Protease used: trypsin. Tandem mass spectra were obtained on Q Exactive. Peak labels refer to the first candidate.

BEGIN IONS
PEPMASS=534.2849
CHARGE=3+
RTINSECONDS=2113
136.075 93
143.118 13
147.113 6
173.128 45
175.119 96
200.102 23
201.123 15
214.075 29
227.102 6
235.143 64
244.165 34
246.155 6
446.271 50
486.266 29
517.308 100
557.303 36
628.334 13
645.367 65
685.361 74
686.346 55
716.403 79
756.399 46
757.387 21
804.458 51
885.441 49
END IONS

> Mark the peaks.
int. TV-CO (173.128) | y1 (175.119) | int. AQ (200.102) | int. TV (201.123) | y2 (246.155) | y4 (446.271) | b4 (486.266) | y5 (517.308) | b5 (557.303) | y6-NH3 (628.334) | y6 (645.367) | b6 (686.346) | y7 (716.403) | b7 (757.387) | b8 (885.441)

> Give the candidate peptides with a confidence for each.
TRLDAEAQAQATVAR
Certainty: very strong

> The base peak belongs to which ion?
The ion y5 accounts for m/z 517.308: the last 5 residues (ATVAR), charge 1+.